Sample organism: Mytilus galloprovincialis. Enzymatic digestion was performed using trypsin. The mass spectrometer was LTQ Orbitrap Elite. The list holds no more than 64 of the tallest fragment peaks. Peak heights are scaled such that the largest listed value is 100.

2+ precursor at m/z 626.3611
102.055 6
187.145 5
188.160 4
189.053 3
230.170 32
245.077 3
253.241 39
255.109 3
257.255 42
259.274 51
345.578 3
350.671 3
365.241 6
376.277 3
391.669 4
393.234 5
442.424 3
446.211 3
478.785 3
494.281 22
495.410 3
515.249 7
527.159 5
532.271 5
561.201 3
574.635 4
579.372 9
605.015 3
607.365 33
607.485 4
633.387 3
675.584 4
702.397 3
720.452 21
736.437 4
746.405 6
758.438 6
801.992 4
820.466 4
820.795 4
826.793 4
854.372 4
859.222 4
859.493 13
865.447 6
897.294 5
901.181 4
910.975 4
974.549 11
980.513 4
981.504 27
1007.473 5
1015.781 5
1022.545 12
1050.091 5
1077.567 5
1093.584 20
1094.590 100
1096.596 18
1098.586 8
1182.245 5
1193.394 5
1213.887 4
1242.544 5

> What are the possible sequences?
[+229.1629]-YTILRDEL
Conf.: 85%
Also possible: none close

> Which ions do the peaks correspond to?
102.055 → Imm-E
230.170 → intact tag
365.241 → a1
393.234 → b1
494.281 → b2
515.249 → y4-NH3
532.271 → y4
579.372 → a3
607.365 → b3
720.452 → b4
758.438 → y6
859.493 → y7
974.549 → b6-NH3